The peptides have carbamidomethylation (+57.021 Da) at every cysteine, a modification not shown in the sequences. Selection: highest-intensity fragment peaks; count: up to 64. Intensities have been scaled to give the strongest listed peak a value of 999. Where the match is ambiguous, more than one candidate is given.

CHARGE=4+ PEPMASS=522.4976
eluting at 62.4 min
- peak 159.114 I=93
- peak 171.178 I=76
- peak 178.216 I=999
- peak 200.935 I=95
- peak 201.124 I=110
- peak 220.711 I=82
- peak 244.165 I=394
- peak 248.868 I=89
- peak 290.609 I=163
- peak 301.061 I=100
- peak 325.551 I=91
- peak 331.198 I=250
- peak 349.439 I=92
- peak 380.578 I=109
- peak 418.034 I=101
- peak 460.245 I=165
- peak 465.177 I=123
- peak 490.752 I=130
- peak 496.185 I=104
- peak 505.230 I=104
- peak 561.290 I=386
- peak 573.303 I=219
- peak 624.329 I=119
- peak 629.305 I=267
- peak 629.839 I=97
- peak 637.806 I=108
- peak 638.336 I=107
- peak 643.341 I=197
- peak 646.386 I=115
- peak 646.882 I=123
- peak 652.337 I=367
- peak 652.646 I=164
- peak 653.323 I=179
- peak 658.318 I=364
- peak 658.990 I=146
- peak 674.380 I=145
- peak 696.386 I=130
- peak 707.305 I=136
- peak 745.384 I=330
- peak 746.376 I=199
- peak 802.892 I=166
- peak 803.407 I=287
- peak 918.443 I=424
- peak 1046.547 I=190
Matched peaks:
y2 +PK	244.165
y3 +S	331.198
y4 +E	460.245
y5 +T	561.290
y6 +L	674.380
y7 +E	803.407
y8 +D	918.443
y9 +K	1046.547
y10^2 +V	573.303
y12^2 +GT	652.337
y13^2 +W	745.384
y14^2 +N(deam)	802.892
y17^3 +GSH	629.305
y18^3 +S	658.318
b14^2	707.305
y12-H2O^2	643.341
b6-H2O	465.177
b7-H2O^2	290.609
int. TV	201.124
First choice: GGSGSHN(deam)WGTVKDELTESPK
Estimated confidence: 0.95
Modifications: deamidation on N7
Elemental formula: C88H135N25O34
Calculated monoisotopic mass: 2085.9603 Da
Intensity explained: 56%
Bond coverage: 14 of 19
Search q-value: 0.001
Residues the ladder does not order: G4-H6, G9-T10, P19-K20

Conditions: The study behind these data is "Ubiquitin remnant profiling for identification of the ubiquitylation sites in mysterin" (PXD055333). This sample is of Homo sapiens origin. Recorded for this sample: strain: HEK293T; material: cells; genotype: mysterin RING finger and ATPase mutant (H4014N/K2426A/K2775A) overexpression; extract: K-ε-GG ubiquitin remnant peptide enrichment. The peptides result from digestion with trypsin. For these measurements the instrument was Orbitrap Fusion Lumos and fragmentation was done by HCD.